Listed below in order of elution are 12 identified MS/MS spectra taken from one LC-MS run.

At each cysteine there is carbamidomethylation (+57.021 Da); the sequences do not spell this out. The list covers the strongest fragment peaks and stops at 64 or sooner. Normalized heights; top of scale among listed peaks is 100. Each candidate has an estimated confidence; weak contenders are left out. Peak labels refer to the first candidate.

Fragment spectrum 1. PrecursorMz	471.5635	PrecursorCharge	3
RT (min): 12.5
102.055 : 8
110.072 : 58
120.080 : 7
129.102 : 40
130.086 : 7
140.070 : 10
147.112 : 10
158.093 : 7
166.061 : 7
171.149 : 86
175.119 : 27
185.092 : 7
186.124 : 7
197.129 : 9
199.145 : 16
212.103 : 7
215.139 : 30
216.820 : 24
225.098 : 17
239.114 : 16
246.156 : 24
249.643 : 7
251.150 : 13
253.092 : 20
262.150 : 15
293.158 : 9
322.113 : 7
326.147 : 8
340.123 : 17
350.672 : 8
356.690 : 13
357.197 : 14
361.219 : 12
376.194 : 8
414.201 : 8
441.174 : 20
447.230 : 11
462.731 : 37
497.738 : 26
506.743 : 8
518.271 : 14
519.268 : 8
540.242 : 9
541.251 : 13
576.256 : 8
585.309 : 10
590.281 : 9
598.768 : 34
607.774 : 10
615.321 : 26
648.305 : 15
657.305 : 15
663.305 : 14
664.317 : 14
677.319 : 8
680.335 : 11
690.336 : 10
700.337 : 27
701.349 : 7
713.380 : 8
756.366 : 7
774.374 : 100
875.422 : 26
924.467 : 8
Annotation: 774.374 y7 | 171.149 a2 | 110.072 imm. H | 598.768 y11-H2O++ | 175.119 y1 | 875.422 y8 | 497.738 y9-H2O++ | 246.156 y2 | 441.174 int DSHT | 340.123 int DSH | 225.098 int SH | 199.145 b2 | 239.114 int HT | 657.305 y12++ | 648.305 y12-H2O++ | 541.251 y10-H2O++ | 607.774 y11++ | 506.743 y9++ | 102.055 imm. E | 326.147 int SHT | 677.319 y6 | 322.113 int DSH-H2O | 756.366 y7-H2O | 158.093 y1-NH3 | 185.092 int PS
Peptide matches:
1. VVDSHTPSNTEAR	firm
Theoretical neutral mass: 1411.6692 Da; Precursor neutral mass: 1411.669 Da
Looks chimeric with: ETAGKPNPPAAGGSR (3+), giving 262.150 y2 | 376.194 y4 | 447.230 y5 | 518.271 y6 | 615.321 y7

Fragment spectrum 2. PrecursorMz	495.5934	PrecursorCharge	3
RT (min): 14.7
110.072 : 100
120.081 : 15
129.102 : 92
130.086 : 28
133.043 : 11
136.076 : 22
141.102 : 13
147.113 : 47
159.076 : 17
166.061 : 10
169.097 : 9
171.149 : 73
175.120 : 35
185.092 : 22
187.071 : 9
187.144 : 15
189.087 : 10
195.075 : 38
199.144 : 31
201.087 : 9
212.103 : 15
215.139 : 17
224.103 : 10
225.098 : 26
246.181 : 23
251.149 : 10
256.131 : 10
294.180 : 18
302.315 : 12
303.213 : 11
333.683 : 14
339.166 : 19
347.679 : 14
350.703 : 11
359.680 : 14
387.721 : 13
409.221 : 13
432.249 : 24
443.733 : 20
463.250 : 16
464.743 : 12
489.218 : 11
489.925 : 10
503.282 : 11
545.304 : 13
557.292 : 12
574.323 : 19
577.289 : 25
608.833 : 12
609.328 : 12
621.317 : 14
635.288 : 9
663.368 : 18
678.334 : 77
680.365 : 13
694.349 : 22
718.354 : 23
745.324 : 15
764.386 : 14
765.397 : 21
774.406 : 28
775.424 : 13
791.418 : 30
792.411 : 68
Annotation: 110.072 imm. H | 678.334 y6 | 175.120 y1 | 791.418 y7 | 774.406 y7-NH3 | 577.289 y5 | 694.349 b6 | 339.166 b6-NH3++ | 463.250 y3 | 621.317 y11++ | 347.679 b6++ | 409.221 int HITG | 557.292 b5 | 464.743 y8++ | 133.043 imm. C(cam) | 303.213 y2 | 489.925 precursor-NH3+++
Peptide matches:
1. KDAELHITGGCKR	firm
Theoretical neutral mass: 1483.7565 Da; Protein match: Glyceraldehyde-3-phosphate dehydrogenase (QR46_3453, A0A132NR14); Residues: 105-117; Organism: Giardia duodenalis; Precursor neutral mass: 1483.758 Da

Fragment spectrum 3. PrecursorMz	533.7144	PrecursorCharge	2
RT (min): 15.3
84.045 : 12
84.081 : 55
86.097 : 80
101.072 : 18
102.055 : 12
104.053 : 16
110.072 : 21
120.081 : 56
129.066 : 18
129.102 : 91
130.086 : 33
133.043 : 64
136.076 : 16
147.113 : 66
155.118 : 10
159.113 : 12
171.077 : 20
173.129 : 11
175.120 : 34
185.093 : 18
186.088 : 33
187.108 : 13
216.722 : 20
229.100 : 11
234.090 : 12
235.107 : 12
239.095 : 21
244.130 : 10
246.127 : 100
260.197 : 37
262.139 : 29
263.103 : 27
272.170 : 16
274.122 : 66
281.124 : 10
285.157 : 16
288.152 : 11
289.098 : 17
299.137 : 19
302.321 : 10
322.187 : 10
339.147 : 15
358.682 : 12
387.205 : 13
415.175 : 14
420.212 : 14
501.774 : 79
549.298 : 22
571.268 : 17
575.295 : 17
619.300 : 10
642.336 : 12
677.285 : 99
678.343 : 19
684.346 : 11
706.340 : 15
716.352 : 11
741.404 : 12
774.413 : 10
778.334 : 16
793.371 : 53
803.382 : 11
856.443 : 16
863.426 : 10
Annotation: 677.285 y6 | 133.043 imm. C(cam) | 175.120 y1 | 129.066 b2 | 101.072 a2 | 289.098 b3 | 104.053 imm. M | 778.334 y7 | 339.147 y6++
Peptide matches:
1. GACTPCMGGR	good
Theoretical neutral mass: 1065.4154 Da; Precursor neutral mass: 1065.414 Da

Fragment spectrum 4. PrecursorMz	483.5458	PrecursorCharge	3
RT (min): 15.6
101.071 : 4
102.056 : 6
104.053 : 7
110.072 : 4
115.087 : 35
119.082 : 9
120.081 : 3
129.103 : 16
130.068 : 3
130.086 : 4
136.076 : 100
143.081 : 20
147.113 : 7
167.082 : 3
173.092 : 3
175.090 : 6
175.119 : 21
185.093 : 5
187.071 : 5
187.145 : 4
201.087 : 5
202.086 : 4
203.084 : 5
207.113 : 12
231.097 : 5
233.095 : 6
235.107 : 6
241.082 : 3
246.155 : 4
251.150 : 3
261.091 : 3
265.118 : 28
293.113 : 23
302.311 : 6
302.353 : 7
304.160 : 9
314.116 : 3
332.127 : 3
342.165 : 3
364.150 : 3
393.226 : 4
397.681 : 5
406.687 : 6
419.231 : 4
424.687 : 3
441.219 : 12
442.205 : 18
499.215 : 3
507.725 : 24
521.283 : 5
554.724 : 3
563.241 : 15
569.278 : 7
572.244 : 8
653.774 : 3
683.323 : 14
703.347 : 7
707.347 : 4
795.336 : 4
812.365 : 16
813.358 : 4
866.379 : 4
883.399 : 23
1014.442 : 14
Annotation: 136.076 imm. Y | 115.087 a2 | 265.118 int YE-CO | 507.725 y8++ | 883.399 y7 | 293.113 int YE | 175.119 y1 | 143.081 b2 | 442.205 y7++ | 812.365 y6 | 563.241 y9-H2O++ | 683.323 y5 | 1014.442 y8 | 207.113 int AY-CO | 441.219 y3 | 304.160 y2 | 572.244 y9++ | 569.278 y4 | 104.053 imm. M | 406.687 y6++ | 102.056 imm. E | 233.095 int EM-CO | 235.107 int AY | 175.090 int MA-CO | 397.681 y6-H2O++ | 203.084 int MA | 201.087 int AE | 101.071 imm. Q | 110.072 imm. H | 866.379 y7-NH3 | 795.336 y6-NH3 | 261.091 int EM | 342.165 y5++ | 314.116 int EMA-H2O | 653.774 y10++ | 332.127 int EMA | 364.150 int AYE | 173.092 int AE-CO | 499.215 y8-NH3++
Peptide matches:
1. AAYEMAENQHER	firm
Theoretical neutral mass: 1447.6150 Da; Protein match: SSU ribosomal protein S17P/S11 (QR46_4117, A0A132NPI8); Residues: 73-84; Organism: Giardia duodenalis; Precursor neutral mass: 1447.616 Da

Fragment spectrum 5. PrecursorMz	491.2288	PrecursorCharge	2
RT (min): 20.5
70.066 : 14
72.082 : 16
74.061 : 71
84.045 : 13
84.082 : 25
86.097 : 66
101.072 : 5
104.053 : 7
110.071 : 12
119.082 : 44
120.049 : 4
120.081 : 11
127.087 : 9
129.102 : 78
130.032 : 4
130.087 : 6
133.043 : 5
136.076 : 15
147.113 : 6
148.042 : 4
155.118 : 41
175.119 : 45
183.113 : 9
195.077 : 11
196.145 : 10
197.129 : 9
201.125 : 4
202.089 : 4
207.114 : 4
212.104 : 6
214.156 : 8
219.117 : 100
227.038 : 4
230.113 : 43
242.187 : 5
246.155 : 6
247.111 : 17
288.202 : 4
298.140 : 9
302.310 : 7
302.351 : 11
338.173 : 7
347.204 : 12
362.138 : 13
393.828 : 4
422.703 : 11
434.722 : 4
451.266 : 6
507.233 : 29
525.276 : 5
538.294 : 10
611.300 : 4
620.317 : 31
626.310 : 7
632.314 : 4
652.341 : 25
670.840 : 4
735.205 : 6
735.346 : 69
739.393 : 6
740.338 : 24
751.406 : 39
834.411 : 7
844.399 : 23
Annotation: 219.117 a2 | 74.061 imm. T | 735.346 y6 | 86.097 imm. L/I | 175.119 y1 | 620.317 y5 | 507.233 y4 | 247.111 b2 | 72.082 imm. V | 362.138 b3 | 347.204 y3 | 298.140 b3-CH4SO | 183.113 b2-CH4SO | 834.411 y7 | 104.053 imm. M | 246.155 y2 | 133.043 imm. C(cam) | 120.049 a1
Peptide matches:
1. M[Oxidation]VDICTAR	firm
Theoretical neutral mass: 980.4419 Da; Protein match: ornithine carbamoyltransferase (QR46_4600, A0A132NMX2); Residues: 117-124; Organism: Giardia duodenalis; Precursor neutral mass: 980.443 Da

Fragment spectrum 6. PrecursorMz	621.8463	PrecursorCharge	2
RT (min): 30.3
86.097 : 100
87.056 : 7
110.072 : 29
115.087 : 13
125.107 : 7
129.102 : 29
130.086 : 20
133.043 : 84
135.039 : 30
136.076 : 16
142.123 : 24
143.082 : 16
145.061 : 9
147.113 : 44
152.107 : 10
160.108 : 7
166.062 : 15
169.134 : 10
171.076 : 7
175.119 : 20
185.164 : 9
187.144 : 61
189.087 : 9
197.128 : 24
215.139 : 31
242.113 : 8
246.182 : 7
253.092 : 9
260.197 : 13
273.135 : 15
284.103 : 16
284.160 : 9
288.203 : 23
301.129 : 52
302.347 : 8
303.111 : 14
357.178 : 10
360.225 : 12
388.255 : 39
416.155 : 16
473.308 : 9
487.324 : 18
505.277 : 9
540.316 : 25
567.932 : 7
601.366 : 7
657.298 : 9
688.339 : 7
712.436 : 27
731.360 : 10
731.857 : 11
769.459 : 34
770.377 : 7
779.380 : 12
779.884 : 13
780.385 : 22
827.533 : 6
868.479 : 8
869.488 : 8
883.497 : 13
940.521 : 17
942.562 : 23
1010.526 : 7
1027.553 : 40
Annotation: 86.097 imm. L/I | 301.129 b2 | 147.113 y1 | 129.102 y1-H2O | 110.072 imm. H | 540.316 y9++ | 942.562 y8 | 130.086 y1-NH3 | 416.155 b3 | 136.076 imm. Y | 273.135 a2 | 360.225 y3 | 357.178 int DIQ | 657.298 b5 | 473.308 y4 | 87.056 imm. N | 246.182 y2 | 770.377 b6 | 827.533 y7
Peptide matches:
1. YHDIQIINVK	firm
Theoretical neutral mass: 1241.6768 Da; Protein match: LSU ribosomal protein L18AE (QR46_4148, A0A132NPC7); Residues: 147-156; Organism: Giardia duodenalis; Precursor neutral mass: 1241.678 Da

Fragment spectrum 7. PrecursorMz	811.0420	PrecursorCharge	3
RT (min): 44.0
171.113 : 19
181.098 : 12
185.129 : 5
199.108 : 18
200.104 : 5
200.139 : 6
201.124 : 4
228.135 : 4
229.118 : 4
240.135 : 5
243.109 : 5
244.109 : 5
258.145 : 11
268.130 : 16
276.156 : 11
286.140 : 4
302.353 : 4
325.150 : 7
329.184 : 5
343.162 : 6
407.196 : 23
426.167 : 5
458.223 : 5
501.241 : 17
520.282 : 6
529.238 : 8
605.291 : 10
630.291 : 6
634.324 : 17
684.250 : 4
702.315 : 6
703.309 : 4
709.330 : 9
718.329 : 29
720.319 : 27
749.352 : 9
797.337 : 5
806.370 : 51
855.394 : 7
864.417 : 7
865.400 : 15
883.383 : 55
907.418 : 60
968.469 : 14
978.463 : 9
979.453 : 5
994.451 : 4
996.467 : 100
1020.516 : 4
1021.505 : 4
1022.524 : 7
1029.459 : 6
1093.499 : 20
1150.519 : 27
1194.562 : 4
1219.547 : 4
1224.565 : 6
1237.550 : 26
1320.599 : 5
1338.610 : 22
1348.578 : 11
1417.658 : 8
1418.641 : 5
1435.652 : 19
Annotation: 996.467 b8 | 907.418 y8 | 883.383 b7 | 806.370 y7 | 718.329 y13++ | 720.319 b6 | 1150.519 y10 | 1237.550 y11 | 407.196 y3 | 1338.610 b12 | 171.113 int PT-CO | 1435.652 y13 | 199.108 int PT | 634.324 y5 | 268.130 int PTS-H2O | 968.469 a8 | 181.098 int PT-H2O | 276.156 y2 | 258.145 y2-H2O | 605.291 b5 | 709.330 y13-H2O++ | 978.463 b8-H2O | 749.352 y6 | 529.238 int PTSGW | 343.162 int DNI | 520.282 y4 | 200.139 b2 | 630.291 int PTSGWT | 702.315 b6-H2O | 1320.599 b12-H2O | 329.184 b3 | 458.223 b4 | 244.109 int GW | 426.167 int FDY | 286.140 int PTS | 1194.562 b10 | 228.135 int NI | 1219.547 y11-H2O
Peptide matches:
1. KAEEFDYIPTSGWTGDNIMEK	firm
Theoretical neutral mass: 2430.1049 Da; Precursor neutral mass: 2430.104 Da

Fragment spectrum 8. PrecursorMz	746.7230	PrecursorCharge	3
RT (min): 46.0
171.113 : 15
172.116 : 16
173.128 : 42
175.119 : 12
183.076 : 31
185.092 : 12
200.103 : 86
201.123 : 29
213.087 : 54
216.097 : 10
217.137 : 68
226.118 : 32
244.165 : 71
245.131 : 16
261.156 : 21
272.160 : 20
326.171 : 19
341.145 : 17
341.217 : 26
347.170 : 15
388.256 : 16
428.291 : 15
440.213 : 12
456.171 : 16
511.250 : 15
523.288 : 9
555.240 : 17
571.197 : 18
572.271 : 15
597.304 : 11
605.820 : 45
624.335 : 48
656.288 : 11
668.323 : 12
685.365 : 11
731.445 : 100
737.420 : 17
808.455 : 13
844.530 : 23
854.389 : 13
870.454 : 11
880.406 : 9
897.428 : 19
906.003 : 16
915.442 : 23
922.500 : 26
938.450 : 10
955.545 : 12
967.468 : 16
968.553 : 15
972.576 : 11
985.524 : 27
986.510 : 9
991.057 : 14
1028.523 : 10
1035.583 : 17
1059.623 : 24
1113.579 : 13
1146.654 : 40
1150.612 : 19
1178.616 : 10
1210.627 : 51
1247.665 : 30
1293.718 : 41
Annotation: 244.165 y2 | 1210.627 y11 | 605.820 y11++ | 985.524 y9 | 915.442 b9 | 897.428 b9-H2O | 571.197 int PQDDD | 341.145 int PQD | 555.240 b6-NH3 | 456.171 int PQDD | 572.271 b6 | 171.113 b2 | 428.291 y4 | 1113.579 y10 | 668.323 b7-NH3 | 440.213 b5-H2O | 597.304 y11-NH3++ | 1028.523 b10
Peptide matches:
1. IGATDNITEIPQDDDLVALPK	good
Theoretical neutral mass: 2237.1427 Da; Precursor neutral mass: 2237.147 Da
Looks chimeric with: MLPDINALTYVNK (2+), giving 245.131 b2 | 261.156 y2 | 523.288 y4 | 624.335 y5 | 737.420 y6 | 808.455 y7 | 922.500 y8 | 1035.583 y9 | 1150.612 y10 | 1247.665 y11

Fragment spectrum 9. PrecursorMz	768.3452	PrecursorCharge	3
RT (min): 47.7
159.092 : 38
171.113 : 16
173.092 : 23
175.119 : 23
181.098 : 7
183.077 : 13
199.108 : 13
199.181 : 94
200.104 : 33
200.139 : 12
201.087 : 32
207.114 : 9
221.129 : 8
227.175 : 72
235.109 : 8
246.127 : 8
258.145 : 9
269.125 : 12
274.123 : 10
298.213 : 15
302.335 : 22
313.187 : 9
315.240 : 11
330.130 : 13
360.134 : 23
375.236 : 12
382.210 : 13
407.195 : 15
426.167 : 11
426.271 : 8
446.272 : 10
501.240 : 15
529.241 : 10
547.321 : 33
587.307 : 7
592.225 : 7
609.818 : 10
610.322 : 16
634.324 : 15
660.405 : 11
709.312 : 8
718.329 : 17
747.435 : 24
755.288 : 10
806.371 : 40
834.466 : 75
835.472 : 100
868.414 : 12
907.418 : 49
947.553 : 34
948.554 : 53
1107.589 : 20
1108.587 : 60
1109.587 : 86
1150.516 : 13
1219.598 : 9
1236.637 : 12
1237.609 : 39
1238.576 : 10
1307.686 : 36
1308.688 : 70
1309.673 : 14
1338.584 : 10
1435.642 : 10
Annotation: 907.418 y8 | 806.371 y7 | 159.092 imm. W | 201.087 b2 | 173.092 a2 | 718.329 y13++ | 407.195 y3 | 634.324 y5 | 1150.516 y10 | 183.077 b2-H2O | 330.130 b3 | 426.167 int FDY | 755.288 b6 | 1338.584 y12 | 529.241 int PTSGW | 1435.642 y13 | 258.145 y2-H2O | 592.225 b5
Peptide matches:
1. AEEFDYIPTSGWTGDNIMEK	firm
Theoretical neutral mass: 2302.0100 Da; Precursor neutral mass: 2302.014 Da
Looks chimeric with: LIAQCISSITASLR (2+), giving 175.119 y1 | 227.175 b2 | 298.213 b3 | 375.236 y3 | 426.271 b4 | 446.272 y4 | 547.321 y5 | 660.405 y6 | 747.435 y7 | 834.466 y8 | 947.553 y9 | 1107.589 y10

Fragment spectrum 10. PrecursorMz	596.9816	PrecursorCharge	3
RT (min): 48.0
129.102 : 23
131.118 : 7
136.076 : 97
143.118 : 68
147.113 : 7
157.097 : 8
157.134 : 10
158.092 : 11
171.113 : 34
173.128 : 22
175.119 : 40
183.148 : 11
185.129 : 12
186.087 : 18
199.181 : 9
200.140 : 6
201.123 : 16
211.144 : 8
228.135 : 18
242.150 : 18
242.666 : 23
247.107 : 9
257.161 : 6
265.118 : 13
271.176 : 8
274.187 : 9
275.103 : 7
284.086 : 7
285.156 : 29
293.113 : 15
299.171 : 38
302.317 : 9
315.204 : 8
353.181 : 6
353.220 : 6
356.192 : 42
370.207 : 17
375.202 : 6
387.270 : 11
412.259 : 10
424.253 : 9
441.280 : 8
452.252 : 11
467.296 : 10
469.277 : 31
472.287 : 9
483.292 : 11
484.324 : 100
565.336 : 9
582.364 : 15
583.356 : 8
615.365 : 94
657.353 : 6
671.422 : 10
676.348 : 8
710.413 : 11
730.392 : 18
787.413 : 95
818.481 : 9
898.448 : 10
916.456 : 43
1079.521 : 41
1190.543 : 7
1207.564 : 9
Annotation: 484.324 y4 | 136.076 imm. Y | 787.413 y7 | 615.365 y5 | 143.118 a2 | 916.456 y8 | 356.192 b4 | 1079.521 y9 | 175.119 y1 | 299.171 int NAL | 171.113 b2 | 469.277 b5 | 285.156 b3 | 242.666 y4++ | 242.150 int LQ | 186.087 int NA | 730.392 y6 | 293.113 int YE | 582.364 b6 | 265.118 int YE-CO | 185.129 int AL | 158.092 y1-NH3 | 387.270 y3 | 452.252 b5-NH3 | 710.413 b7 | 183.148 int PI-CO | 898.448 y8-H2O | 157.134 int AL-CO | 467.296 y4-NH3 | 274.187 y2 | 565.336 b6-NH3 | 211.144 int PI | 441.280 a5 | 1190.543 y10-NH3 | 275.103 int YE-H2O | 257.161 a3
Peptide matches:
1. AVNALLQYEGDMPIVR	firm
Theoretical neutral mass: 1787.9240 Da; Precursor neutral mass: 1787.923 Da

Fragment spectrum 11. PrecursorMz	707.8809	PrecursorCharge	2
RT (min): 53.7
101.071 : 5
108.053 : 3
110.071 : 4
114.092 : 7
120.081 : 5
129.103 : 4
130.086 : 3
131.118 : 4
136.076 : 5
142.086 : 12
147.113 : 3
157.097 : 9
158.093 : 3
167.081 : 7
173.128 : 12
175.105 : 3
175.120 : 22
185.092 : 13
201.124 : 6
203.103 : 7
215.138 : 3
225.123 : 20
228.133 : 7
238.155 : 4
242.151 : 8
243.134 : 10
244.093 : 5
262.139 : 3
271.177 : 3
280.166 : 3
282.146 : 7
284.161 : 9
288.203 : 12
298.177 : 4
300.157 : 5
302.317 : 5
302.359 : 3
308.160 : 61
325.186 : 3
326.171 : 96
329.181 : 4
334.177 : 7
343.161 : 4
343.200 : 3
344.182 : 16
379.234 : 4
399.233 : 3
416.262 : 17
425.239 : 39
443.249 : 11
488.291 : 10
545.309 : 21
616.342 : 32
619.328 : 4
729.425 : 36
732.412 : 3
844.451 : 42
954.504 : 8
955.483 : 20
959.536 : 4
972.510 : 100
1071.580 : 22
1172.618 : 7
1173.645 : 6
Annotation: 972.510 y8 | 326.171 b3-H2O | 844.451 y7 | 425.239 b4-H2O | 729.425 y6 | 616.342 y5 | 1071.580 y9 | 175.120 y1 | 545.309 y4 | 225.123 b2-H2O | 955.483 y8-NH3 | 416.262 y3 | 344.182 b3 | 185.092 int TT-H2O | 173.128 int TV-CO | 288.203 y2 | 142.086 b1 | 443.249 b4 | 243.134 b2 | 954.504 y8-H2O | 242.151 int QL | 203.103 int TT | 114.092 a1 | 228.133 int VQ | 1172.618 y10 | 201.124 int TV | 244.093 int QD | 300.157 int DLA | 101.071 imm. Q | 343.161 int VQD | 329.181 int TVQ | 399.233 y3-NH3 | 271.177 y2-NH3 | 158.093 y1-NH3 | 215.138 a2
Peptide matches:
1. [Acetyl]-VTTVQDLAEQLR	firm
Theoretical neutral mass: 1413.7464 Da; Protein match: Alpha-6 giardin (QR46_1875, A0A132NVM7); Residues: 22-33; Organism: Giardia duodenalis; Precursor neutral mass: 1413.747 Da

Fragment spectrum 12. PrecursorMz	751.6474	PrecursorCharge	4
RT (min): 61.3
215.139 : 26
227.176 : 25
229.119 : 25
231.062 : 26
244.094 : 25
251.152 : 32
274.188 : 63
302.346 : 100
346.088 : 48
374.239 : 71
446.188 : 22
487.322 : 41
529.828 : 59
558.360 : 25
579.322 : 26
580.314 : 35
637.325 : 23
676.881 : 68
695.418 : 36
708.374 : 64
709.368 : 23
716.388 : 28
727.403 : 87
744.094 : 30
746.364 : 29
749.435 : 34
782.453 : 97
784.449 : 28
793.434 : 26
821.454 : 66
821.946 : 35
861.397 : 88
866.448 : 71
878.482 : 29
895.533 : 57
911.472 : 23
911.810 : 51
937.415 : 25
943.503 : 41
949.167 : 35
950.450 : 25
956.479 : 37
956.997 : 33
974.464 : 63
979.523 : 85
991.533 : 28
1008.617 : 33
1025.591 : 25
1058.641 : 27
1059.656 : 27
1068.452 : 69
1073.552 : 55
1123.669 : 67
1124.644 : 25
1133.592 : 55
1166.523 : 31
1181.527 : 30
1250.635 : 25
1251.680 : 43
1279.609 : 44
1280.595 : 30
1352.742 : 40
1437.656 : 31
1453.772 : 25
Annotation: 782.453 y8 | 727.403 y14++ | 979.523 b10 | 374.239 y4 | 676.881 y13++ | 895.533 y9 | 1133.592 y22++ | 911.810 y26+++ isotope | 346.088 int DDD | 487.322 y5 | 1352.742 y13 | 956.479 y18++ | 695.418 y7 | 949.167 y27+++ | 1008.617 y10 | 558.360 y6 | 911.472 y26+++ | 446.188 int TTQD
Peptide matches:
1. SALTDLHGALLDDDLTTQDLLSHALGIGK	firm
Theoretical neutral mass: 3002.5560 Da; Precursor neutral mass: 3002.560 Da
Looks chimeric with: NGDYKDLMMIVLDDEIDVR (3+), giving 274.188 y2 | 746.364 y6 | 861.397 y7 | 1068.452 b9 | 1181.527 b10 | 1280.595 b11

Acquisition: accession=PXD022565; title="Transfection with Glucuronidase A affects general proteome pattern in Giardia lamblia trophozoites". The sample was sourced from Giardia duodenalis assemblage B. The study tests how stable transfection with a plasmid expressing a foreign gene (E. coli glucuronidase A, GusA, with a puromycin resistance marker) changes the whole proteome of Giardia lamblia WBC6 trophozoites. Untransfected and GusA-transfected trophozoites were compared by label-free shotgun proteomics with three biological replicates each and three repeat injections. The sample: strain: WBC6; material: trophozoites; genotype: wild type (untransfected); medium: modified TYI-S-33. Digest: trypsin. How were the spectra acquired? On Q Exactive HF, using HCD.